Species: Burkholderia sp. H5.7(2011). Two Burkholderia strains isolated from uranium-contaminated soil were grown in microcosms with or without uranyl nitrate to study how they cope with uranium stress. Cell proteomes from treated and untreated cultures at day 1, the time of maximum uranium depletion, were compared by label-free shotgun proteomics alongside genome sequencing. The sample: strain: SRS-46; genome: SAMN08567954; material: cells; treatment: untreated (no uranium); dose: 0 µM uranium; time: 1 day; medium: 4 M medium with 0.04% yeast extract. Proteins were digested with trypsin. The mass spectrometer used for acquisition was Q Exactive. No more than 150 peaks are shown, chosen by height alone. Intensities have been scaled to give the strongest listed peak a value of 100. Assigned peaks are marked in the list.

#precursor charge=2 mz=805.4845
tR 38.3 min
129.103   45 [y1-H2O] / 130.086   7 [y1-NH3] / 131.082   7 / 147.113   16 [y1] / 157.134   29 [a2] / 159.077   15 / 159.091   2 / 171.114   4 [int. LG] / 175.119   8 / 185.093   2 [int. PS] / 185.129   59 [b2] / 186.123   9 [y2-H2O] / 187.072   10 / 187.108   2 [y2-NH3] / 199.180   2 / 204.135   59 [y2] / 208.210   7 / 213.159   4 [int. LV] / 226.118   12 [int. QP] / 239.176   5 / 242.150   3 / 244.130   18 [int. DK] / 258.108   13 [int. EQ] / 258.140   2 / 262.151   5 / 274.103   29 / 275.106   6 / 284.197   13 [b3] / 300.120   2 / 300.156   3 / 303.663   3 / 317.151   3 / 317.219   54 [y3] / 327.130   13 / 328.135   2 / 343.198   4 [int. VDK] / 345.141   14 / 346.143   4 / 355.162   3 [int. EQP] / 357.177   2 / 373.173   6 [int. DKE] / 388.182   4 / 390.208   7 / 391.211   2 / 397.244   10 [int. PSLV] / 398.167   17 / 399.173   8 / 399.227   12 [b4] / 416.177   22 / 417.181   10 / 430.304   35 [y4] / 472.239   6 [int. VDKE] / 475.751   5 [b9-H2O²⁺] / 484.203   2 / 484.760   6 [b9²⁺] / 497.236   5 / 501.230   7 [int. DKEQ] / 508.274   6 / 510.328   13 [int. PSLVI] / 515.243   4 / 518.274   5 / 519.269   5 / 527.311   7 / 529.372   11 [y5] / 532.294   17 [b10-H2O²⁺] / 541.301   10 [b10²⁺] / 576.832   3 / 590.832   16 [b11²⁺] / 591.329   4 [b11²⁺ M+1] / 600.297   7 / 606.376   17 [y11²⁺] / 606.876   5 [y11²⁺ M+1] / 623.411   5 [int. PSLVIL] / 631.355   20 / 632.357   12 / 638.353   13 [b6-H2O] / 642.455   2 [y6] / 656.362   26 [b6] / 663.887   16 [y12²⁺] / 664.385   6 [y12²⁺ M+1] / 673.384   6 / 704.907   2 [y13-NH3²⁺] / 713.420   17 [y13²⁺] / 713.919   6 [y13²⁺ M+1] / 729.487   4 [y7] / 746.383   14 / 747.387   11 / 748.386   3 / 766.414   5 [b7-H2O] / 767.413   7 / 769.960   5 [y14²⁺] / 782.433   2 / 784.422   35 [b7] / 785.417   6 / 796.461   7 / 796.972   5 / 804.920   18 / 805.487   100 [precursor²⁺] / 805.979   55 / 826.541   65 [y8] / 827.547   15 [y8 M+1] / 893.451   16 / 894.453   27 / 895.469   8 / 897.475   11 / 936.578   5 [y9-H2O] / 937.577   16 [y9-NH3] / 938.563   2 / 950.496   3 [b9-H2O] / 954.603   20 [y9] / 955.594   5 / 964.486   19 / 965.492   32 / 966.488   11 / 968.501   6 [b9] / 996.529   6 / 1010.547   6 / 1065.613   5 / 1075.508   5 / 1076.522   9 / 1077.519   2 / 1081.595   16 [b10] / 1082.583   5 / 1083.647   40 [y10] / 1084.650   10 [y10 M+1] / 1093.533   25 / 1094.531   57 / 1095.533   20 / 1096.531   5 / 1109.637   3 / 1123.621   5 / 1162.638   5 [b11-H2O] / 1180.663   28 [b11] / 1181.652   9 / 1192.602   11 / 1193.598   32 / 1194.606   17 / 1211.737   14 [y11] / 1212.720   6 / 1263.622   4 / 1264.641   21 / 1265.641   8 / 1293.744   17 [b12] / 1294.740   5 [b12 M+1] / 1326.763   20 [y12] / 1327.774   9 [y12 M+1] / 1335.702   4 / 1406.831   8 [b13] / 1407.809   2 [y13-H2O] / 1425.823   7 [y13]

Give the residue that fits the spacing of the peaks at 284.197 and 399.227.
Difference 115.030, in line with aspartate (D) (residue mass 115.027).

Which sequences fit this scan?
- ALVDKEQPSLVILGK	0.99

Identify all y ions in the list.
y1, y2, y3, y4, y5, y6, y7, y8, y9, y10, y11, y12, y13 and y14.